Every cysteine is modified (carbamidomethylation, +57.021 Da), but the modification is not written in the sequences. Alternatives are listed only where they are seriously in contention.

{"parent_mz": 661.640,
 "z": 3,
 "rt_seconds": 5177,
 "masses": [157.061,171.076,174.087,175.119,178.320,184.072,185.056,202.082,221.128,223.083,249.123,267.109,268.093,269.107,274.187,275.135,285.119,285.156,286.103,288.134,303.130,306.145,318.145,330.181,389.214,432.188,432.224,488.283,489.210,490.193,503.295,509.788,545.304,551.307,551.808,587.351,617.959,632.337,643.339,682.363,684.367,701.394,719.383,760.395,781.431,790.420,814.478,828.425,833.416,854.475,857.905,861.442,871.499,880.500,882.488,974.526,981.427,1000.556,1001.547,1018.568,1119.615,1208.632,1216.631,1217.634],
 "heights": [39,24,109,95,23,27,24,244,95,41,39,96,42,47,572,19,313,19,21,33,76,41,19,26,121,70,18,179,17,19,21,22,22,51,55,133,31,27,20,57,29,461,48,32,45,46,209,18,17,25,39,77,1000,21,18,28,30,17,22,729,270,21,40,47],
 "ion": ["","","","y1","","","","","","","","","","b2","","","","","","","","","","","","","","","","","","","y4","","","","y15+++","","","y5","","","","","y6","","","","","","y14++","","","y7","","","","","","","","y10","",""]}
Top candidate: MHDFEDAEQVVHQLER
Reliability: probable, 90%
Mods: none; Calculated mass: 1981.8952 Da; Share of listed intensity explained: 6%; Neutral mass: 1981.898 Da; Residues whose order the peaks leave open: D3-D6, A7-Q9, Q13-E15
Further peaks fit a co-eluting peptide: NSTFGLNVVDVR, 2+, precursor 660.85. Ions: 202.082 [b2] | 274.187 [y2] | 303.130 [b3] | 389.214 [y3] | 488.283 [y4] | 587.351 [y5] | 701.394 [y6] | 814.478 [y7] | 833.416 [b8] | 871.499 [y8] | 1018.568 [y9] | 1119.615 [y10]

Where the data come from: The sample: organism: Homo sapiens; method: Orbitrap Fusion Lumos, trypsin digest, EThcD. Proteins were proteolysed with trypsin. Precursor fragmentation: HCD.